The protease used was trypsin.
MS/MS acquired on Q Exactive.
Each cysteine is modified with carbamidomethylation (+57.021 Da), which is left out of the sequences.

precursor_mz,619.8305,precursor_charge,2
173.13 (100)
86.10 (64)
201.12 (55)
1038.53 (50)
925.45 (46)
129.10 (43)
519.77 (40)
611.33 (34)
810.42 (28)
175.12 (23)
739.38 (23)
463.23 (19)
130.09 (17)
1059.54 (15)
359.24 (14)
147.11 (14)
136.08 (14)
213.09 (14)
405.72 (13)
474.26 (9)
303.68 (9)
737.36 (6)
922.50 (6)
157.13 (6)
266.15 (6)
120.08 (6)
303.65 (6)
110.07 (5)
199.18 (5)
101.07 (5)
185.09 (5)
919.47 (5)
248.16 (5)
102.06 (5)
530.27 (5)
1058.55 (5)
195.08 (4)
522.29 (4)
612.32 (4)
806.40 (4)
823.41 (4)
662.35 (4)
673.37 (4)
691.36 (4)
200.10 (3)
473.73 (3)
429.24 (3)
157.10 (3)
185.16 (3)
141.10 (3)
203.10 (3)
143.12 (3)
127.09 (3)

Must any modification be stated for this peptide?
No, there is none to report.

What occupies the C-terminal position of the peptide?
R, arginine.

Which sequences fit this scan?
{"SILDAQHDIAR": "99%"}

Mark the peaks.
y1: 175.12
y3: 359.24
y4: 474.26
y5: 611.33
y6: 739.38
y7: 810.42
y7(2+): 405.72
y8: 925.45
y8(2+): 463.23
y9: 1038.53
y9(2+): 519.77
b2: 201.12
b4: 429.24
a2: 173.13
AQ internal: 200.10
L/I immonium: 86.10
Q immonium: 101.07
H immonium: 110.07

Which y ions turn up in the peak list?
y1, y3, y4, y5, y6, y7, y8 and y9.

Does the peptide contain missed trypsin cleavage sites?
The peptide contains none.

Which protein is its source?
Phosphoenolpyruvate carboxylase (ppc, A0AA88Z659, Burkholderia cepacia), residues 227 to 237 (not unique: other genes encoding it, 1).

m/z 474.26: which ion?
Assignment for m/z 474.26: y4, i.e. the last 4 residues (DIAR), charge 1+.